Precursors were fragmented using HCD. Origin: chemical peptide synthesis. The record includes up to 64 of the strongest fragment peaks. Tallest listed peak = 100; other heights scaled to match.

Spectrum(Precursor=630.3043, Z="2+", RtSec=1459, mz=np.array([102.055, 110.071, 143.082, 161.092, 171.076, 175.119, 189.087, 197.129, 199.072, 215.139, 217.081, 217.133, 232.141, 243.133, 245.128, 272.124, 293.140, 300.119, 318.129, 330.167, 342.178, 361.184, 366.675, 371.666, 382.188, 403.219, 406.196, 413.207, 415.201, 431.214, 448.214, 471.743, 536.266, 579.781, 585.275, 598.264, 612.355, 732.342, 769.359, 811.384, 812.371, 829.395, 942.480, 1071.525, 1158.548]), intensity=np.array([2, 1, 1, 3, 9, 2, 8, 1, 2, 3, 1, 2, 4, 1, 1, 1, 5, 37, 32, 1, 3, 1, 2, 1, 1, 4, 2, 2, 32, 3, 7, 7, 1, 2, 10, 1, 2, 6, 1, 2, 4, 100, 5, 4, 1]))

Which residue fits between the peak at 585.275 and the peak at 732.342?
The residue mass of phenylalanine (F) is 147.068, which matches the gap of 147.067.

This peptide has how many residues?
A total of 11 residues.

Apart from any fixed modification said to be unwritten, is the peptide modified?
Modifications to report: none.

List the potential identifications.
* TSEIPFHSEGR (confidence 99%)

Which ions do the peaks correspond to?
m/z 175.119: y1 +R
m/z 232.141: y2 +G
m/z 361.184: y3 +E
m/z 448.214: y4 +S
m/z 585.275: y5 +H
m/z 293.140: y5++
m/z 732.342: y6 +F
m/z 366.675: y6++
m/z 829.395: y7 +P
m/z 415.201: y7++
m/z 942.480: y8 +I
m/z 471.743: y8++
m/z 1071.525: y9 +E
m/z 536.266: y9++
m/z 1158.548: y10 +S
m/z 579.781: y10++
m/z 189.087: b2 +TS
m/z 318.129: b3 +E
m/z 431.214: b4 +I
m/z 811.384: y7-H2O
m/z 812.371: y7-NH3
m/z 406.196: y7-H2O++
m/z 171.076: b2-H2O
m/z 300.119: b3-H2O
m/z 413.207: b4-H2O
m/z 161.092: a2
m/z 403.219: a4
m/z 199.072: int. SE-H2O
m/z 215.139: int. EI-CO
m/z 217.081: int. SE
m/z 217.133: int. PF-CO
m/z 243.133: int. EI
m/z 245.128: int. PF
m/z 330.167: int. SEI
m/z 382.188: int. PFH
m/z 598.264: int. PFHSE
m/z 102.055: imm E
m/z 110.071: imm H

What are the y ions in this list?
y1, y2, y3, y4, y5, y6, y7, y8, y9 and y10.

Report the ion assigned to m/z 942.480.
Ion y8 is the peak at m/z 942.480: the last 8 residues (IPFHSEGR), charge 1+.